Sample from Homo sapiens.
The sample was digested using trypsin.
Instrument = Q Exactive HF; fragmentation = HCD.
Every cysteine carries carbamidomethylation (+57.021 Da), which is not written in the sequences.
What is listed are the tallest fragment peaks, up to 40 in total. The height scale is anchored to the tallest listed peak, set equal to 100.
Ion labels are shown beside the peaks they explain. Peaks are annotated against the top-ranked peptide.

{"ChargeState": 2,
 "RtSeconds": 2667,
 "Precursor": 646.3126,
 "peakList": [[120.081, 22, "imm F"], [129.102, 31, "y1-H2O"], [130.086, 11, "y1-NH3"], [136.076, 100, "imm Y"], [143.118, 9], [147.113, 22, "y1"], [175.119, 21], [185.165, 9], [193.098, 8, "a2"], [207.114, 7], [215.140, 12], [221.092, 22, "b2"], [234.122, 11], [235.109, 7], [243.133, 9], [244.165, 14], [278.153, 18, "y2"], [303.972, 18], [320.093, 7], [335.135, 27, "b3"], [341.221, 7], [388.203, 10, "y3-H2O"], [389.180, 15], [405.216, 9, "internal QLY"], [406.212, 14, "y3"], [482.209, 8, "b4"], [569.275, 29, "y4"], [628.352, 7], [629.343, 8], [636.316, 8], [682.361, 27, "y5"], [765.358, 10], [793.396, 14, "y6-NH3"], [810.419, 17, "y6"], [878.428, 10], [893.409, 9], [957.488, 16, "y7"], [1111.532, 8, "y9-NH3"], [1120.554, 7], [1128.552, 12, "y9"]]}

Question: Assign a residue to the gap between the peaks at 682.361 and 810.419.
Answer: The residue mass of glutamine (Q) is 128.059, which matches the gap of 128.058.

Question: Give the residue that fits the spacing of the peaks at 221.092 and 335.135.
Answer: Delta = 114.043; match: asparagine (N) (residue mass 114.043).

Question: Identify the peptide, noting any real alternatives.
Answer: YGNFQLYQMK
Chance of being right: 99%

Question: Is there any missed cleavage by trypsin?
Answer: Zero missed sites.

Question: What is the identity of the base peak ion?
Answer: It is imm Y at m/z 136.076: the immonium ion of tyrosine.

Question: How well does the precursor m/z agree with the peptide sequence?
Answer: That is an error of +3.1 ppm, since the calculated m/z is 646.3106.

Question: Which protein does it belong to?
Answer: Interferon-induced protein with tetratricopeptide repeats 2 (IFIT2, P09913), residues 377 to 386.